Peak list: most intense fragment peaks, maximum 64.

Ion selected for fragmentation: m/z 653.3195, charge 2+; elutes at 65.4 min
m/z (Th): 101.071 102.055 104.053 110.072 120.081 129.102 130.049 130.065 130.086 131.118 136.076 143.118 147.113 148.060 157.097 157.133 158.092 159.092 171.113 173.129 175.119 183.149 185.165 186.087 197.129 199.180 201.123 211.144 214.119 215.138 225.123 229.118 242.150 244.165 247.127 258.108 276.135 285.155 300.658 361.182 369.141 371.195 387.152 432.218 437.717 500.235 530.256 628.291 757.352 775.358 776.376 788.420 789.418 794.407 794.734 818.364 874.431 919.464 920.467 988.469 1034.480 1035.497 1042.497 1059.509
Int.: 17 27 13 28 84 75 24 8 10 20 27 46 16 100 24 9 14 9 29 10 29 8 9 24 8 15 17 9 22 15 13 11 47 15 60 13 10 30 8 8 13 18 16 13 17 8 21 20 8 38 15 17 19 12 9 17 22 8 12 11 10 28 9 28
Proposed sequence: LQEEQFVNAVE
Posterior probability: 0.99
Modifications: none
Monoisotopic mass: 1304.6248 Da
Error: -0.3 ppm
Share of listed intensity explained: 45%
From protein: Xaa-Arg dipeptidase (PM20D2, Q8IYS1)
Location: 426-436
Taxon: Homo sapiens
Observed mass: 1304.624 Da
Order not shown by the fragments: L1-Q2
Peak labels: y1 at 148.06, y2 at 247.13, b2 at 242.15, b3 at 371.20, b4 at 500.24, b5 at 628.29, b6 at 775.36, b7 at 874.43, b8 at 988.47, b9 at 1059.51, y1-H2O at 130.05, y2-H2O at 229.12, b2-NH3 at 225.12, b6-H2O at 757.35, b9-NH3 at 1042.50, int. VNA at 285.16, int. QEE-H2O at 369.14, int. QEE at 387.15, immonium Q at 101.07, immonium E at 102.06, immonium F at 120.08

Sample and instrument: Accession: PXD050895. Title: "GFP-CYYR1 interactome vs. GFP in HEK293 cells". Species of origin: Homo sapiens. Recorded for this sample: strain: HEK293; material: cell lysate; extract: GFP-Trap affinity pull-down. Proteins were proteolysed with trypsin. How were the spectra acquired? On Q Exactive HF-X, using HCD.